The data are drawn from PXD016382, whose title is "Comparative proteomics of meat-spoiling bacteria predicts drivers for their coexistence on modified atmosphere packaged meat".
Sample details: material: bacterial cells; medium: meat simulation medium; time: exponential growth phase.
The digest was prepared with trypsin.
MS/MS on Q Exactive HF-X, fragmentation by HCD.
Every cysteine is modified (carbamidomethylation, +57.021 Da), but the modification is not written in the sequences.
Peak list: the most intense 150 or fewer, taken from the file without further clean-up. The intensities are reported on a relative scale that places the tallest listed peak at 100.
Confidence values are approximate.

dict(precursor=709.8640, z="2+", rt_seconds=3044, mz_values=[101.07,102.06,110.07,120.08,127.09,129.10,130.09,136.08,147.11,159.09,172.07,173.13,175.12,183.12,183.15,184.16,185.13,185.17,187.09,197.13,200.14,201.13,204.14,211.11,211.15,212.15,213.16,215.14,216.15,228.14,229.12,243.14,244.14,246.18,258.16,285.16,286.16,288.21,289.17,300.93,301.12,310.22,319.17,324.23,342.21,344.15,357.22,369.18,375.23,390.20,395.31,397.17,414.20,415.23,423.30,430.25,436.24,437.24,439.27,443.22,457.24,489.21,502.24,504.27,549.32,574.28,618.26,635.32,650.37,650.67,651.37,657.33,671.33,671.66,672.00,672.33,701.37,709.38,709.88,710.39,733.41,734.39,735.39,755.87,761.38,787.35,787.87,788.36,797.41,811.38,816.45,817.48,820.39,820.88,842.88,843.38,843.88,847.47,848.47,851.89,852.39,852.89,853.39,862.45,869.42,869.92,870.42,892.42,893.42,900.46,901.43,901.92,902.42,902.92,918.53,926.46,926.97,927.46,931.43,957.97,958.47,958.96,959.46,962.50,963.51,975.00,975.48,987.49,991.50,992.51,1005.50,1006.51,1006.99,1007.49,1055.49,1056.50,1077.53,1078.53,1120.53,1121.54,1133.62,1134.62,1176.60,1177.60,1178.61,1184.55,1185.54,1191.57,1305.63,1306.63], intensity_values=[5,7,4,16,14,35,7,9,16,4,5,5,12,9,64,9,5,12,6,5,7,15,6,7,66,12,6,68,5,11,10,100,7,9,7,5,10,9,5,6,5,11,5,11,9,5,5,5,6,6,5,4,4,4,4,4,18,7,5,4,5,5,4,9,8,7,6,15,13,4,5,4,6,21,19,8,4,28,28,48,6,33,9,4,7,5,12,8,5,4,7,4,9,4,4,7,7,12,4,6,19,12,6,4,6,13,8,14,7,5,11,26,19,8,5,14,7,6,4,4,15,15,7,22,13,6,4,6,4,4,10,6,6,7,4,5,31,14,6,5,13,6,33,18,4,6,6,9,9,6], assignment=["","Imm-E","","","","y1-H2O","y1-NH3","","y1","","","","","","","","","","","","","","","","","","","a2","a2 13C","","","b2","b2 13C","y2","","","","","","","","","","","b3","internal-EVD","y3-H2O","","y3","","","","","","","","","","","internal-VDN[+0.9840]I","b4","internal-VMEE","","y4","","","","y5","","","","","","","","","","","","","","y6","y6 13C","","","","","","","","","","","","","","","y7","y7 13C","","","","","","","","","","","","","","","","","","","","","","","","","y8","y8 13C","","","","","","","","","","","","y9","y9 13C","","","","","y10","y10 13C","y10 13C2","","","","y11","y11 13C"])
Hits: {"IEVDN[+0.9840]IVMEEVK": 0.99}
PTMs: deamidation on N5; Molecular formula: C61H103N13O23S; Bonds covered: 11 of 11; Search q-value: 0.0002; Protein: Extracellular electron transfer flavoprotein PplA (pplA, A0AAW9K6Z1); Observed mass: 1417.713 Da; Order not shown by the fragments: none